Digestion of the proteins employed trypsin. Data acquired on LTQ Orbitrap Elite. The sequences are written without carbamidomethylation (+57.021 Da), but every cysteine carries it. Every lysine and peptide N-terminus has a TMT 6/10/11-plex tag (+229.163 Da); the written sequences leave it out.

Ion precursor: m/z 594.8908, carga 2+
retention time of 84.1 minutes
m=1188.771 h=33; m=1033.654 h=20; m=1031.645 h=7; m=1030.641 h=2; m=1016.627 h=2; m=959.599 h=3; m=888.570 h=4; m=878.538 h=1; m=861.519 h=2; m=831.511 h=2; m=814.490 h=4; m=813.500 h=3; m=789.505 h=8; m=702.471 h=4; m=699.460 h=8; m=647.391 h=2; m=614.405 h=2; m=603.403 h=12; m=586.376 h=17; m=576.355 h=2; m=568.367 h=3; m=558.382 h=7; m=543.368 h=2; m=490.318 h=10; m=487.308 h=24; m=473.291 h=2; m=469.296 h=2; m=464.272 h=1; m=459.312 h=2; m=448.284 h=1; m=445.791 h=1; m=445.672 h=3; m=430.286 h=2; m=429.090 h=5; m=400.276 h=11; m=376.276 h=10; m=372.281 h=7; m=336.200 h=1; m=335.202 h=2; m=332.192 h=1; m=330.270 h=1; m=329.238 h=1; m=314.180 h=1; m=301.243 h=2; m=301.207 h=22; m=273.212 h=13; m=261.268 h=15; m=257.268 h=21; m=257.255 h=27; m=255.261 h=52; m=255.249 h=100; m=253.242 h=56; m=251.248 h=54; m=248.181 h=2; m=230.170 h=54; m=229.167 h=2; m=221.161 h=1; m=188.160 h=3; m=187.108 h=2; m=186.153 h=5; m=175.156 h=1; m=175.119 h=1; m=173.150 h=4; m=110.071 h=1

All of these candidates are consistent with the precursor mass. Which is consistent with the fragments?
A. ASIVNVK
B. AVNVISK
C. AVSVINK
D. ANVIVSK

Option: C; peptide: AVSVINK. Looking at matched b and y ions, we get 4 for A, 6 for B, 12 for C and 4 for D.

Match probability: 0.99
Interpreted peaks: intact tag 230.170, a1 273.212, b1 301.207, a2 372.281, y1 376.276, b2 400.276, a3 459.312, b3-H2O 469.296, y2-NH3 473.291, b3 487.308, y2 490.318, a4 558.382, b4-H2O 568.367, b4 586.376, y3 603.403, b5 699.460, y4 702.471, y5 789.505, b6 813.500, y6 888.570, p 1188.771